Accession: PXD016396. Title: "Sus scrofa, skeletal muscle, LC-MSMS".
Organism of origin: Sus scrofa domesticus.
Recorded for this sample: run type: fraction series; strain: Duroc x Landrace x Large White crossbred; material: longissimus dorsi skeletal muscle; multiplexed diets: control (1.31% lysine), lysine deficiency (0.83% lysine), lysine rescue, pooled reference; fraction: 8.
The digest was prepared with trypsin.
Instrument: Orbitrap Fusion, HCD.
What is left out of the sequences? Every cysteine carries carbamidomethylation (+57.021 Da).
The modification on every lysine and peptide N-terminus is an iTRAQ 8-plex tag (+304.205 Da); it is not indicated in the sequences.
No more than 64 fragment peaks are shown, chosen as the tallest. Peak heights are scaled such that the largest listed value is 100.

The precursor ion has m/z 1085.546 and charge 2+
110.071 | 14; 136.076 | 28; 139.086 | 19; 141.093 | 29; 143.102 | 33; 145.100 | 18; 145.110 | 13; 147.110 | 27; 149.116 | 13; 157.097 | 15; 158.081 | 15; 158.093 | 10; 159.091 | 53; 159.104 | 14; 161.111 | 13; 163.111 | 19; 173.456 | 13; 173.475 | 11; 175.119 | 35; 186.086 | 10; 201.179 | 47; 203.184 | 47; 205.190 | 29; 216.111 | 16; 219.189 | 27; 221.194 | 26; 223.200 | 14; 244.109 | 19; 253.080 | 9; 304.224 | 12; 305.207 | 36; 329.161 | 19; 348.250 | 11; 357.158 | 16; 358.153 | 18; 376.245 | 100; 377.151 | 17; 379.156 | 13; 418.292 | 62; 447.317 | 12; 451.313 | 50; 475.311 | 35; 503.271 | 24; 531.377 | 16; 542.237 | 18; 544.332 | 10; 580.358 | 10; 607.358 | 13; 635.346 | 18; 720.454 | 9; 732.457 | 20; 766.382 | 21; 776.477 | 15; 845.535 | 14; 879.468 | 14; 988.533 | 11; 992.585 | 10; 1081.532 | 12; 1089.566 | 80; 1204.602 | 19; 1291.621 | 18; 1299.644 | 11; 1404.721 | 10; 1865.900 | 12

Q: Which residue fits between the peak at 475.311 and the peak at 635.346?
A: The match is cysteine (C) with carbamidomethylation: gap 160.035, residue mass 160.031.

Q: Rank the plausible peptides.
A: AVCMLSN[+0.9840]TTAIAEAWAR (firm)

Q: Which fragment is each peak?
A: 158.093 [y1-NH3], 159.091 [imm W], 175.119 [y1], 329.161 [int. AWA], 348.250 [a1], 376.245 [b1], 447.317 [a2], 475.311 [b2], 503.271 [y4], 607.358 [a3], 635.346 [b3], 766.382 [b4], 879.468 [b5], 988.533 [y9], 1081.532 [b7], 1089.566 [y10], 1204.602 [y11], 1291.621 [y12], 1404.721 [y13]

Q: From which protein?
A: Tubulin alpha-1A chain (TUBA1A, P02550), residues 374 to 390; the same sequence is also encoded elsewhere (other genes: 55).

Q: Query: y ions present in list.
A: y1, y4, y9, y10, y11, y12 and y13.